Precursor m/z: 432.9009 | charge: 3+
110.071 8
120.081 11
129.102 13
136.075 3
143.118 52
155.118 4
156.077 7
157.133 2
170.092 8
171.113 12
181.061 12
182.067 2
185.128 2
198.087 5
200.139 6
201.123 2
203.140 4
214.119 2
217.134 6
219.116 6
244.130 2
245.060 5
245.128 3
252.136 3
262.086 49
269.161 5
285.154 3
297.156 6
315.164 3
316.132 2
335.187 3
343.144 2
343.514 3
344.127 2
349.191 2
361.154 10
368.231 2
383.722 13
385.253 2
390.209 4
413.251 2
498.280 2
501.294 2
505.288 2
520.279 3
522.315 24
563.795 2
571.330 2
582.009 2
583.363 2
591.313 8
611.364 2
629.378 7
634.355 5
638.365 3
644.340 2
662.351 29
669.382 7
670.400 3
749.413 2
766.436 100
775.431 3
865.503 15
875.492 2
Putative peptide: AVNM[Oxidation]VPFPRLH
P(correct): 0.99
Modifications: oxidation on M4 | Formula: C59H93N17O14S | Error: +0.0 ppm | Intensity explained: 65% | Bond coverage: 8 of 10 | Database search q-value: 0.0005 | Observed mass: 1295.681 Da | Order not shown by the fragments: A1-V2, P8-R9
Marked peaks:
110.071 8 imm H
120.081 11 imm F
129.102 13 n/a
136.075 3 n/a
143.118 52 a2+
155.118 4 n/a
156.077 7 y1+
157.133 2 n/a
170.092 8 n/a
171.113 12 b2+
181.061 12 n/a
182.067 2 n/a
185.128 2 n/a
198.087 5 n/a
200.139 6 n/a
201.123 2 n/a
203.140 4 n/a
214.119 2 int(VN)
217.134 6 int(PF-CO)
219.116 6 n/a
244.130 2 n/a
245.060 5 n/a
245.128 3 int(PF)
252.136 3 n/a
262.086 49 int(NM[Oxidation])
269.161 5 y2+
285.154 3 b3+
297.156 6 n/a
315.164 3 n/a
316.132 2 n/a
335.187 3 n/a
343.144 2 n/a
343.514 3 n/a
344.127 2 n/a
349.191 2 n/a
361.154 10 int(VNM[Oxidation])
368.231 2 n/a
383.722 13 y6++
385.253 2 n/a
390.209 4 n/a
413.251 2 n/a
498.280 2 int(PFPR)
501.294 2 n/a
505.288 2 y4-NH3+
520.279 3 n/a
522.315 24 y4+
563.795 2 y9++
571.330 2 n/a
582.009 2 n/a
583.363 2 n/a
591.313 8 n/a
611.364 2 int(PFPRL)
629.378 7 n/a
634.355 5 n/a
638.365 3 n/a
644.340 2 n/a
662.351 29 n/a
669.382 7 y5+
670.400 3 n/a
749.413 2 y6-NH3+
766.436 100 y6+
775.431 3 n/a
865.503 15 y7+
875.492 2 n/a

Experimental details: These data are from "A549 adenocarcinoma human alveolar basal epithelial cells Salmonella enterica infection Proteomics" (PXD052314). Organisms in this study: Escherichia coli and Homo sapiens. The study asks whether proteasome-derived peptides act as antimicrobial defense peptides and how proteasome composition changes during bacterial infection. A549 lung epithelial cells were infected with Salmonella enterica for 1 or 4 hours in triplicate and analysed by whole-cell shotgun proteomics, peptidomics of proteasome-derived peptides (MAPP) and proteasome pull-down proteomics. Sample preparation did not include digestion with a protease. MS2 spectra: HCD, acquired on Orbitrap Exploris 480.